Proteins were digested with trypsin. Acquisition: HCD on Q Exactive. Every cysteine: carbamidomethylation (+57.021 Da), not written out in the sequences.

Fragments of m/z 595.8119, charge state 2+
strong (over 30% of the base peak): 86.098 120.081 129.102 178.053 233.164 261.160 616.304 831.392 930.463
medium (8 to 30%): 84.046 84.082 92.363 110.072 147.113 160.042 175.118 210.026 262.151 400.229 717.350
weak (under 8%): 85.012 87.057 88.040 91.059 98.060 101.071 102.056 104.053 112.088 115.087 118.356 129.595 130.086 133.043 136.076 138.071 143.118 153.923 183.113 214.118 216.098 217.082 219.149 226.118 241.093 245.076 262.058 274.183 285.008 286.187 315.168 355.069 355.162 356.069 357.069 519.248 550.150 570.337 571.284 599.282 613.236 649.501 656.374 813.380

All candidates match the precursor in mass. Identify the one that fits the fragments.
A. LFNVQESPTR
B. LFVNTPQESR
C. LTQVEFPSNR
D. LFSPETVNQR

B. The b and y ions that match come to 4 for A, 8 for B, 1 for C and 3 for D.

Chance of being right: 99%
Interpreted peaks:
- 175.118: y1
- 262.151: y2
- 519.248: y4
- 616.304: y5
- 717.350: y6
- 831.392: y7
- 930.463: y8
- 261.160: b2
- 599.282: y5-17
- 813.380: y7-18
- 233.164: a2
- 214.118: int. VN
- 216.098: int. NT
- 217.082: int. ES
- 226.118: int. PQ
- 315.168: int. VNT
- 355.162: int. PQE
- 84.046: imm(E-18)
- 86.098: imm(L/I)
- 87.057: imm(N)
- 101.071: imm(Q)
- 102.056: imm(E)
- 112.088: imm(R-17)
- 120.081: imm(F)